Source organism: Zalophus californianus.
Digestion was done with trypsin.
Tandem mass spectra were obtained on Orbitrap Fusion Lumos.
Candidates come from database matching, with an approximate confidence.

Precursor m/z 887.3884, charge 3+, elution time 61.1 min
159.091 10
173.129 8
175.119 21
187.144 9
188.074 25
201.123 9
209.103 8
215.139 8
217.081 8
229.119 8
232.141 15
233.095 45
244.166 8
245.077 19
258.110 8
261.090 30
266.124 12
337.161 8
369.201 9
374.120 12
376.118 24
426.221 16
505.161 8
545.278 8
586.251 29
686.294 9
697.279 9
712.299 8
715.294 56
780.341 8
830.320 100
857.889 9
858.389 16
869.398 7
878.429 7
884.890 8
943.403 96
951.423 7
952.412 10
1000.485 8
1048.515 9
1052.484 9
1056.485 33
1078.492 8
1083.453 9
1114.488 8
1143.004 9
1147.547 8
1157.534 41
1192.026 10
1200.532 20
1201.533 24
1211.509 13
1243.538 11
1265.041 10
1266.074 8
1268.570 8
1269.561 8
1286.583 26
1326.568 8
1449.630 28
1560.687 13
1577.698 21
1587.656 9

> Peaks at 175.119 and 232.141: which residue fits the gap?
Measured gap 57.022 versus residue mass 57.021: a match to glycine (G).

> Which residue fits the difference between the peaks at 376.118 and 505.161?
A residue mass of 129.043, that of glutamate (E), matches the observed gap of 129.043.

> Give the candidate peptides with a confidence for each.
{"MEDEEQLAHQYETIIDEC(cam)GHGR": "near certain, 99%"}

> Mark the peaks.
830.320 → y7
943.403 → y8
715.294 → y6
233.095 → a2
1157.534 → y10
1056.485 → y9
261.090 → b2
586.251 → y5
1449.630 → y12
1286.583 → y11
376.118 → b3
175.119 → y1
1577.698 → y13
1200.532 → y20(2+)
245.077 → int. ED
858.389 → y14(2+)+i
426.221 → y4
232.141 → y2
1211.509 → b10
1560.687 → y13-17
266.124 → int. HQ
374.120 → int. EDE
1192.026 → y20-17(2+)
1265.041 → y21(2+)
697.279 → y6-18
857.889 → y14(2+)
187.144 → int. TI-28
369.201 → y3
201.123 → int. ID-28
1083.453 → b9
1143.004 → y19(2+)
337.161 → int. AHQ
884.890 → y15-17(2+)
209.103 → int. AH
1078.492 → y18(2+)
1269.561 → y11-17
258.110 → int. EQ
217.081 → int. ED-28
215.139 → int. TI
229.119 → int. ID
505.161 → b4
780.341 → y13-18(2+)
1268.570 → y11-18